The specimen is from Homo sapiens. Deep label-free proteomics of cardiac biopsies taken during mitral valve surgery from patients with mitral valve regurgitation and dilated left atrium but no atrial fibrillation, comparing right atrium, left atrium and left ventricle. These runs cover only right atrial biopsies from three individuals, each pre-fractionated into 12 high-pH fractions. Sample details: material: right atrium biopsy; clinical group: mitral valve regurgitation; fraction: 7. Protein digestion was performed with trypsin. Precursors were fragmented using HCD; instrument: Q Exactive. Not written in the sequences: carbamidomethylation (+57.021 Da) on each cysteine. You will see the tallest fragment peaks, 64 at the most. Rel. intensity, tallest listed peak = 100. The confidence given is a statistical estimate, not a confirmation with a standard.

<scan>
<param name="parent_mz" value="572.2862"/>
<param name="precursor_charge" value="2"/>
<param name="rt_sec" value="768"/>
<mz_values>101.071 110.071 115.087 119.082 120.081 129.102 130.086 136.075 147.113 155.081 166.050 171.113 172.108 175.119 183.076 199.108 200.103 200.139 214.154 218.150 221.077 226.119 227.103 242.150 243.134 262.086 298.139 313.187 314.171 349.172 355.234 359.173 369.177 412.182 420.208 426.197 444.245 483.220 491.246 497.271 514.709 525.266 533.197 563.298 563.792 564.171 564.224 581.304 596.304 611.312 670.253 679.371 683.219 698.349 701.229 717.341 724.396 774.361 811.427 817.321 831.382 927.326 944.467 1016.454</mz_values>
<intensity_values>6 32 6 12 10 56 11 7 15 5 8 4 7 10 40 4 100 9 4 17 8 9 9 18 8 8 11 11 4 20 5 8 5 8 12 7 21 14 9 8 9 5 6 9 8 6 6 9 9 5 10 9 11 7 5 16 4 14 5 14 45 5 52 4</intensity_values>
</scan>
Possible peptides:
* AQLGGPEAAKSD	99%
PTMs: none; Calculated mass: 1142.5568 Da; Precursor error: +0.9 ppm; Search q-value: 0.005; Protein: Heat shock protein beta-1 (HSPB1, P04792); Protein positions: 189-200; Cleavage: one end was not made by the enzyme
Annotation: 101.07 = Q immonium, 155.08 = GP internal, 171.11 = LG internal, 172.11 = a(2), 183.08 = b(2)-NH3, 199.11 = PE-CO internal, 200.10 = b(2), 200.14 = AK internal, 214.15 = QL-CO internal, 221.08 = y(2), 227.10 = PE internal, 242.15 = QL internal, 298.14 = PEA internal, 313.19 = b(3), 349.17 = y(3), 359.17 = y(7)^2, 369.18 = PEAA internal, 420.21 = y(4), 491.25 = y(5), 497.27 = PEAAK internal, 717.34 = y(7), 774.36 = y(8), 831.38 = y(9), 944.47 = y(10)